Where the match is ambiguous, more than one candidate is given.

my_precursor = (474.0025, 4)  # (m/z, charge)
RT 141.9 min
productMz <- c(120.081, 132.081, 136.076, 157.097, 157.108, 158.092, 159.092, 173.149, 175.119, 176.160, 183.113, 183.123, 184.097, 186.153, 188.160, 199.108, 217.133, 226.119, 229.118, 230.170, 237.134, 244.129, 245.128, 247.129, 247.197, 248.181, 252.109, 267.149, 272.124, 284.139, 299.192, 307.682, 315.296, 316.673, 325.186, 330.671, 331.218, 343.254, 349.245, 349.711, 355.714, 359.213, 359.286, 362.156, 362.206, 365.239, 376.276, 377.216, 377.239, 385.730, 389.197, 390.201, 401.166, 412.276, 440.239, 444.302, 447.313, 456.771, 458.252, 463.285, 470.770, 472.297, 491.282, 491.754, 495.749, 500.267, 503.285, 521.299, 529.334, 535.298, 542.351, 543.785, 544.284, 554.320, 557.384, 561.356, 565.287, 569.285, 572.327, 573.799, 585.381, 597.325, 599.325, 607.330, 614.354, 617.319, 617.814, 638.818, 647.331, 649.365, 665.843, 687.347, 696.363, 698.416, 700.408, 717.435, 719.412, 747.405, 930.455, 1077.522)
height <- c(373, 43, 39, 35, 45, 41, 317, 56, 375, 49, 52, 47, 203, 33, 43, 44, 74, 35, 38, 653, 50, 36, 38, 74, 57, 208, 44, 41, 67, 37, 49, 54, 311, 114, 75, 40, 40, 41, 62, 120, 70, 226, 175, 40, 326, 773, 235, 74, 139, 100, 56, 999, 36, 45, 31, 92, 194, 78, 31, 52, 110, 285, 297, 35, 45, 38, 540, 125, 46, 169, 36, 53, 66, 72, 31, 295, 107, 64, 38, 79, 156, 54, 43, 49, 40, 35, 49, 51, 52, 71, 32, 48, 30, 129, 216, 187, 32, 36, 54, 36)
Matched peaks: 175.119 (y1 +R), 331.218 (y2 +R), 614.354 (y4 +PW), 307.682 (y4 2+), 385.730 (y5 2+ +R), 500.267 (y7 2+ +ND), 573.799 (y8 2+ +F), 647.331 (y9 2+ +F), 390.201 (b1 +[TMT6plex]-C[Carbamidomethyl]), 503.285 (b2 +L), 747.405 (b4 +PF), 157.108 (y1-H2O), 158.092 (y1-NH3), 597.325 (y4-NH3), 377.216 (y5-NH3 2+), 491.754 (y7-NH3 2+), 565.287 (y8-NH3 2+), 638.818 (y9-NH3 2+), 687.347 (y10-NH3 2+), 362.206 (a1), 719.412 (a4), 440.239 (internal-RPW), 120.081 (imm(F)), 159.092 (imm(W)), 230.170 (tag ion)
Match: [TMT6plex]-C[Carbamidomethyl]LPFFNDRPWRR (confidence 99%)
Calculated mass: 1891.9831 Da; Error: -1.2 ppm; Intensity explained: 38%; Backbone bonds with an ion: 9 of 11; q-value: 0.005; From protein: Laminin subunit gamma-1 (LAMC1, P11047); Position in protein: 319-330; Organism: Homo sapiens; Observed mass: 1891.981 Da; Residues whose order the peaks leave open: N6-D7, P9-W10

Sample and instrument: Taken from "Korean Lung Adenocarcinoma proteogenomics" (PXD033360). The sample was obtained from Homo sapiens. Sample conditions: material: lung tissue; clinical group: never-smoker lung adenocarcinoma without EGFR or ALK alteration; extract: tryptic peptides, high-pH reversed-phase fraction, global proteome; fraction: 1. Protease: trypsin. Tandem mass spectra were obtained on Q Exactive by means of HCD fragmentation.